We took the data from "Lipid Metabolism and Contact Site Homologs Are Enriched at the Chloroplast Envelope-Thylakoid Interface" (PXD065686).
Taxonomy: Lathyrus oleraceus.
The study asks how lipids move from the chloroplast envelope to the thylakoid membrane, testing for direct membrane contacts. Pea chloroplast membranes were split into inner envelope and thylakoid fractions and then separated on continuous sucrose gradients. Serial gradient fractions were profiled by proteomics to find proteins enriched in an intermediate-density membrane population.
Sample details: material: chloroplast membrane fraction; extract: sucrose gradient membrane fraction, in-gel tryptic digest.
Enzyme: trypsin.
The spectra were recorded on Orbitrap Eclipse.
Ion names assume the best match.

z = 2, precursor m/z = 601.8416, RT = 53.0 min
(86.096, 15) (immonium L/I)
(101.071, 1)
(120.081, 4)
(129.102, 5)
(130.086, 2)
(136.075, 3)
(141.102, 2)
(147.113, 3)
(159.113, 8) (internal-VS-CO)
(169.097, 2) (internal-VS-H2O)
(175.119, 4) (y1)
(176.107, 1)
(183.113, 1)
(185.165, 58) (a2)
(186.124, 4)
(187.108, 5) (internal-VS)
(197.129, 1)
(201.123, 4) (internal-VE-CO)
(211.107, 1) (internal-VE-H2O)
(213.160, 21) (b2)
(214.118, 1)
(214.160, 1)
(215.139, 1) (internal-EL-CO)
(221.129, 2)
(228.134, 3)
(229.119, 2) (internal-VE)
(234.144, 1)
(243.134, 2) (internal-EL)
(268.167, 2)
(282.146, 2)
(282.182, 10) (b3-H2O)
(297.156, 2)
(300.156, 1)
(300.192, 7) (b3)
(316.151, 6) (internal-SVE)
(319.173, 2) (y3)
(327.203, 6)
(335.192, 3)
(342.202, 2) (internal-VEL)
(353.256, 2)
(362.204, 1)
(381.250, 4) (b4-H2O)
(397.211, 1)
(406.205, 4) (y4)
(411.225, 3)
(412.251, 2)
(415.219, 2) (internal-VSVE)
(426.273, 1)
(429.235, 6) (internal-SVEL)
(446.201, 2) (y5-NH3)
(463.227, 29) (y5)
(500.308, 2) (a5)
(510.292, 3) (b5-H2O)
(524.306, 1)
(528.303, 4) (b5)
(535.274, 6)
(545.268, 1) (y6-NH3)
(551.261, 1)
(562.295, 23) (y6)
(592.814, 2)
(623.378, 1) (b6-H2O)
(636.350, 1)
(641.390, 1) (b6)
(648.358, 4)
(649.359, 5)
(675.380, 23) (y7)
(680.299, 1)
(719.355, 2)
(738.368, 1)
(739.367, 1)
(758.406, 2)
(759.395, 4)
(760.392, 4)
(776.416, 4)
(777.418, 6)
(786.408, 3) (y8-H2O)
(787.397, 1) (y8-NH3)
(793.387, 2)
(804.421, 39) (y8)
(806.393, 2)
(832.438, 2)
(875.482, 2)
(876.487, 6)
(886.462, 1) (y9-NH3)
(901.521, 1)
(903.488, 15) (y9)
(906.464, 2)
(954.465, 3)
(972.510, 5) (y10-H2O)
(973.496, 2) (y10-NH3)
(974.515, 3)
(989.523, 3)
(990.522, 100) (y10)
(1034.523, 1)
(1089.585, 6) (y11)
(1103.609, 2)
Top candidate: IVSVELVGSGSR (high)
Formula: C51H91N15O18; Monoisotopic mass: 1201.6667 Da; Bonds covered: 10 of 11; Measured neutral mass: 1201.669 Da; Order taken from the database: G10-S11